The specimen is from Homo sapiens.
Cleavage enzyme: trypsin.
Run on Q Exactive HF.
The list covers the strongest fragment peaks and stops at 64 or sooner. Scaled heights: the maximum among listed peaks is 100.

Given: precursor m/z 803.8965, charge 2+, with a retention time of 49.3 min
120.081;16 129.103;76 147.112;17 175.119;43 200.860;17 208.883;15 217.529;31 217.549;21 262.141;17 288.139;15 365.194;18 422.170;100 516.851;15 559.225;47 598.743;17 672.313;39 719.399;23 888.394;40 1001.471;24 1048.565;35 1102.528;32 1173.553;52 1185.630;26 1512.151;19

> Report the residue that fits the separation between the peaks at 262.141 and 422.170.
With a residue mass of 160.031, cysteine (C) with carbamidomethylation matches the gap of 160.029.

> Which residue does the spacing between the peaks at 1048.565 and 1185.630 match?
The gap comes to 137.065. The residue that fits is histidine (H), residue mass 137.059.

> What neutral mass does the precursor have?
The calculation (m/z − 1.00728) × 2 returns 1605.778 Da.

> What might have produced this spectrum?
KGTFATLSELHC(cam)DK [99%]

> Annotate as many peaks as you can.
147.112 → y1
262.141 → y2
422.170 → y3
559.225 → y4
672.313 → y5
888.394 → y7
1001.471 → y8
1102.528 → y9
1173.553 → y10
719.399 → b7
1048.565 → b10
1185.630 → b11
129.103 → y1-H2O
120.081 → Imm-F

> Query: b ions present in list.
b7, b10 and b11.

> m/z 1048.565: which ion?
m/z 1048.565 represents b10, namely the first 10 residues (KGTFATLSEL), charge 1+.

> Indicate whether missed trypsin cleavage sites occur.
1, C-terminal to K1.

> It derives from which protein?
Hemoglobin subunit beta (HBB, P68871), residues 83 to 96.